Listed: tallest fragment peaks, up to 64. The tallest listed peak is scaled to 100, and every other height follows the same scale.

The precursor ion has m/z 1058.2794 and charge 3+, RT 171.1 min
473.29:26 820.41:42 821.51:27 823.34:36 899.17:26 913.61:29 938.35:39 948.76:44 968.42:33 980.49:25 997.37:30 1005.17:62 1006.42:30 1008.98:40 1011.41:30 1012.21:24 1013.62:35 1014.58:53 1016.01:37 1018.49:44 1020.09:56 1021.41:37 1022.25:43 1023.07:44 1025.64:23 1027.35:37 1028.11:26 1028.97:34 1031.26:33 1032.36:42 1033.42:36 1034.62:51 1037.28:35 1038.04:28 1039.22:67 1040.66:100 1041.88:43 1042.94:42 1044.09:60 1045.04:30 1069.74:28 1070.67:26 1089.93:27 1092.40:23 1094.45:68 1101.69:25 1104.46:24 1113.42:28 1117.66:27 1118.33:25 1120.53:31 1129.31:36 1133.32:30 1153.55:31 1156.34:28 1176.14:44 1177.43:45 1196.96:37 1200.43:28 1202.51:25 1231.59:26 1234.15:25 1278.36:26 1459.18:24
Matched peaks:
y2	473.29
b6	820.41
b6 13C	821.51
y5	823.34
b15^2	899.17
y6	938.35
b16^2	948.76
y15^2	980.49
b17^2	1005.17
b8	1014.58
y16^2	1016.01
b19^2	1118.33
b20^2	1176.14
y19^2	1177.43
y20^2	1234.15
Best candidate: (tmt)-GYGTVIPPQASLVFHVLLIDVHNPK(tmt)
P(correct): 0.90
Modified residues: a TMT 6/10/11-plex tag on the N-terminus and a TMT 6/10/11-plex tag on K25 | Formula: C144[13C]8H240N34[15N]2O37 | Protein match: Peptidyl-prolyl cis-trans isomerase FKBP10 (FKBP10, Q96AY3) | Protein's organism: Homo sapiens | Observed mass: 3171.816 Da | Order not shown by the fragments: G1-V5, S11-H15, V21-N23, P24-K25

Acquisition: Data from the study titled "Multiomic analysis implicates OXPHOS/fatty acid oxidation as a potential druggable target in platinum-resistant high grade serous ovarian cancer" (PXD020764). The sample derives from Homo sapiens. The sample: material: cells; health: high grade serous ovarian cancer; extract: acetyl-lysine peptide enrichment (acetylome); multiplexed conditions: cell line pairs (platinum-sensitive and resistant), carboplatin 8 h, 24 h or vehicle, plus bridge channel. Digestion: trypsin. Acquired on Orbitrap Fusion with CID. Fragment masses are of low resolution, good to about 0.5 m/z.